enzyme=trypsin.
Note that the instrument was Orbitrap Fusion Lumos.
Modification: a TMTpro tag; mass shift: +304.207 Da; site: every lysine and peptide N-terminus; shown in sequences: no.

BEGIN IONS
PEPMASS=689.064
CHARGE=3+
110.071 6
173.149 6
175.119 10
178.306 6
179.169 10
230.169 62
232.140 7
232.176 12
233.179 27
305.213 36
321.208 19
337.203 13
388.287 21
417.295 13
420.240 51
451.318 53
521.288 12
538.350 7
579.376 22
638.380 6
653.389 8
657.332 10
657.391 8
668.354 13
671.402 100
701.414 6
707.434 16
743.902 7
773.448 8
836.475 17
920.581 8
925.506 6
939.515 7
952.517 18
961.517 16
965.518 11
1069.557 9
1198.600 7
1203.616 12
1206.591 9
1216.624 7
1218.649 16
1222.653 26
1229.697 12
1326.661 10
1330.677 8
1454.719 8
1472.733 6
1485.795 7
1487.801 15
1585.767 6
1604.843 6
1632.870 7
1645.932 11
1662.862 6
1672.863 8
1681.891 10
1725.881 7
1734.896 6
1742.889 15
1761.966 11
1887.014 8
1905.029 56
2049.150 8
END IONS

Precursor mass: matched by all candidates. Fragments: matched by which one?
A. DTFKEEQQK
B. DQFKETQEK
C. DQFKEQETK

A, DTFKEEQQK. Tally of matched b and y ions: 11 for A, 4 for B and 3 for C.

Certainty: very high, 99%
What each peak is:
- 305.213: intact tag
- 420.240: b1
- 451.318: y1
- 521.288: b2
- 579.376: y2
- 668.354: b3
- 707.434: y3
- 743.902: b7^2
- 836.475: y4
- 965.518: y5
- 1229.697: b5
- 1645.932: y8